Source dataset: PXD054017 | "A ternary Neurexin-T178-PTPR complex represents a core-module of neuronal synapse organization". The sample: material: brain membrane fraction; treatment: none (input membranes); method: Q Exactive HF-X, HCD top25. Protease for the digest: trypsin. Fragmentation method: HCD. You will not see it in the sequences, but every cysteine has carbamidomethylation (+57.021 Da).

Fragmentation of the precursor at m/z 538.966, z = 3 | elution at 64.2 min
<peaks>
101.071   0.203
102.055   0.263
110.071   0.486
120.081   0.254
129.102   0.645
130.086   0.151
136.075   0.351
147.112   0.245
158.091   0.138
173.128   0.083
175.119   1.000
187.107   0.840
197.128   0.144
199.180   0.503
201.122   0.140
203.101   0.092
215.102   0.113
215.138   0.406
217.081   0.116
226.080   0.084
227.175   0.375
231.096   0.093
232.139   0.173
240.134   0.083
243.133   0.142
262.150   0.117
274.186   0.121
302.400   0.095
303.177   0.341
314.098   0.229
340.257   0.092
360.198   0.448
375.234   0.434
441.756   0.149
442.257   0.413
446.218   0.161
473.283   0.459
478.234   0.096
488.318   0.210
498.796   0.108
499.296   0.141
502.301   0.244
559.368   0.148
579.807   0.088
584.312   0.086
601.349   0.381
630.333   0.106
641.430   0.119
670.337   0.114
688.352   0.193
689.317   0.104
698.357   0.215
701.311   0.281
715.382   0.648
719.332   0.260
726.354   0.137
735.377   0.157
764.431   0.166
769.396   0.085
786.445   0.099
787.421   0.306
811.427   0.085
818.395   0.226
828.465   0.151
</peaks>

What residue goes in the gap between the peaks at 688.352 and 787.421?
Gap of 99.069 observed, consistent with residue mass 99.068 for valine (V).

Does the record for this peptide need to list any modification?
Modifications to report: none.

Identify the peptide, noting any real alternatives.
VKETTEVINQLQGR (very strong)

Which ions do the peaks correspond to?
y1 175.119; y2 232.139; y3 360.198; y4 473.283; y5 601.349; y6 715.382; y7 828.465; b6 688.352; b7 787.421; y1-NH3 158.091; y5-NH3 584.312; y6-NH3 698.357; y7-NH3 811.427; b6-H2O 670.337; b7-H2O 769.396; b8-H2O^2 441.756; immonium Q 101.071; immonium E 102.055

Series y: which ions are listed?
y1, y2, y3, y4, y5, y6 and y7.

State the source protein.
Nesprin-1 (Syne1, Q6ZWR6, Mus musculus), residues 5218 to 5231.